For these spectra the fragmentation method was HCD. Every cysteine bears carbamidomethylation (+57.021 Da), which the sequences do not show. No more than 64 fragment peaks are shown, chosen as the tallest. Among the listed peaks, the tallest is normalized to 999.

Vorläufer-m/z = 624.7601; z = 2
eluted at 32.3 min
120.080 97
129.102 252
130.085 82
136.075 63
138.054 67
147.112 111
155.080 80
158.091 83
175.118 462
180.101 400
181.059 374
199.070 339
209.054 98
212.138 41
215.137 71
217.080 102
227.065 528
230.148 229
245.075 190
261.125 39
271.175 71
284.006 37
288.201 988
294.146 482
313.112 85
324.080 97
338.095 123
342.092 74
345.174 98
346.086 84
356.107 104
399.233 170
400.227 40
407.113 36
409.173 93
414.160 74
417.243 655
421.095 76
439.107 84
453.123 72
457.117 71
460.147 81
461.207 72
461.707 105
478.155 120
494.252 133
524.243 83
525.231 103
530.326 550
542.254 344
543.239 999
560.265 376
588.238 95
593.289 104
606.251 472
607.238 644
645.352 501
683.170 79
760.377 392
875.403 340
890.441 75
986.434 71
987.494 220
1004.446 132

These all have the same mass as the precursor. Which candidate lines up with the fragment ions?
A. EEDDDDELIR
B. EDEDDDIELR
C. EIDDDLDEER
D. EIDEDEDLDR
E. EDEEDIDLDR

Candidate B.

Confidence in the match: 0.99
Peak assignments: 175.118 y(1) +R, 288.201 y(2) +L, 417.243 y(3) +E, 530.326 y(4) +I, 645.352 y(5) +D, 760.377 y(6) +D, 875.403 y(7) +D, 1004.446 y(8) +E, 245.075 b(2) +ED, 158.091 y(1)-NH3, 271.175 y(2)-NH3, 399.233 y(3)-H2O, 986.434 y(8)-H2O, 227.065 b(2)-H2O, 356.107 b(3)-H2O, 217.080 a(2), 346.086 int DDD